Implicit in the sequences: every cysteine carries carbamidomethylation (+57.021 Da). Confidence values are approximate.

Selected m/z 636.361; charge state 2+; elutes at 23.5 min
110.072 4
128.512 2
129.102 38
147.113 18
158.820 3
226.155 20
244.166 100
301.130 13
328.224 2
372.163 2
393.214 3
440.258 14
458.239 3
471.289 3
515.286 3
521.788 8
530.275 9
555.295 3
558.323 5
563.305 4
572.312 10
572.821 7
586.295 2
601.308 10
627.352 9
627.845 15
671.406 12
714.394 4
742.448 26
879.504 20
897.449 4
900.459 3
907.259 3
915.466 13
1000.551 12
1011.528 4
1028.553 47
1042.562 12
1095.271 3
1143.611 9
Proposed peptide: KTYHALSNLPK (very high)
Theoretical neutral mass: 1270.7034 Da
Protein: 26S proteasome non-ATPase regulatory subunit 11 (PSMD11, O00231)
Precursor neutral mass: 1270.707 Da
Ions assigned: immonium H 110.072, y1-H2O 129.102, y1 147.113, y2-H2O 226.155, y2 244.166, int(YH) 301.130, b3 393.214, y8++ 440.258, b8++ 458.239, y4 471.289, y9++ 521.788, b4 530.275, y5 558.323, b10++ 563.305, y10++ 572.312, b5 601.308, p-H2O++ 627.352, p-NH3++ 627.845, y6 671.406, b6 714.394, y7 742.448, y8 879.504, b8-H2O 897.449, b8 915.466, a9 1000.551, b9-NH3 1011.528, b9 1028.553, y9 1042.562, y10 1143.611

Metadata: Derived from Homo sapiens. Recorded for this sample: strain: SUP-B15; material: cells; extract: HLA class I bound peptides (immunoprecipitation); method: Q Exactive. Frag. method: HCD.